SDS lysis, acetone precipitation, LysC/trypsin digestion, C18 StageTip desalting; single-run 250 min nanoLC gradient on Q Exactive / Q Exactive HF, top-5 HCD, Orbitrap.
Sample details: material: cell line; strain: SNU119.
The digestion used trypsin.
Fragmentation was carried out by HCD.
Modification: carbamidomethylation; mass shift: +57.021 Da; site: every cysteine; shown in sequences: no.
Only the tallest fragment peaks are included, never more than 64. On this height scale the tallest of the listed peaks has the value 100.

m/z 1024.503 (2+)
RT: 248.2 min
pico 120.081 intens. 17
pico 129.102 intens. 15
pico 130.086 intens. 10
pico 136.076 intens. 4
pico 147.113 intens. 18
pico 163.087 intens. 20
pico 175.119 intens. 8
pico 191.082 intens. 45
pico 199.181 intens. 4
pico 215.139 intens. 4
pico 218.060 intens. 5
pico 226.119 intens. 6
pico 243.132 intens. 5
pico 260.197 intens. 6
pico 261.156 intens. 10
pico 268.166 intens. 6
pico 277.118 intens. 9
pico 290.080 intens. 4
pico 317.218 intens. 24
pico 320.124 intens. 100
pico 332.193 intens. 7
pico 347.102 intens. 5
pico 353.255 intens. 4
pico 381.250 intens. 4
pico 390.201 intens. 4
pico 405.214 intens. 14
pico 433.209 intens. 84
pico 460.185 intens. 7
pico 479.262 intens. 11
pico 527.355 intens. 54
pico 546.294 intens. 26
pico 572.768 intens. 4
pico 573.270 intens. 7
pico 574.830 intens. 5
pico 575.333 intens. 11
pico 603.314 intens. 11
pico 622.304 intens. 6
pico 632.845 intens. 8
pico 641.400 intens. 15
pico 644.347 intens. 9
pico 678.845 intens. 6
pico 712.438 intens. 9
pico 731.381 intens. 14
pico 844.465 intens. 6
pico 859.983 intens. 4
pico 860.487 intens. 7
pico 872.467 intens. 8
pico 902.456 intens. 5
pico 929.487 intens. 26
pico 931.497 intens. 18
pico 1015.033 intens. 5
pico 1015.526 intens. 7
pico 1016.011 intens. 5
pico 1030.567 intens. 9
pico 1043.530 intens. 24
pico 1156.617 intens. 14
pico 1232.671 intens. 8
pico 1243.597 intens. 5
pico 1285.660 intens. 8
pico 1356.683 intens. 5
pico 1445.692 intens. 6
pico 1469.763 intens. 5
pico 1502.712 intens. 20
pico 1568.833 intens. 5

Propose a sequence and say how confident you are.
[Carbamyl]-FELLGCELNGCANPLGLK
Estimated confidence: near certain, 99%

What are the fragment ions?
b2+ = 320.124 | b3+ = 433.209 | y5+ = 527.355 | b1+ = 191.082 | b4+ = 546.294 | y9+ = 929.487 | y10+ = 1043.530 | y3+ = 317.218 | y14+ = 1502.712 | a1+ = 163.087 | y1+ = 147.113 | imm(F) = 120.081 | y1-H2O+ = 129.102 | y6+ = 641.400 | y11+ = 1156.617 | a3+ = 405.214 | b5+ = 603.314 | y1-NH3+ = 130.086 | y7+ = 712.438 | y12+ = 1285.660 | y8+ = 872.467 | int(LGCE) = 460.185 | y2+ = 260.197 | y13+ = 1445.692 | int(PLG) = 268.166 | int(GC) = 218.060 | int(EL) = 243.132 | int(GCE) = 347.102 | int(PLGL) = 381.250 | int(EL-CO) = 215.139 | int(CE) = 290.080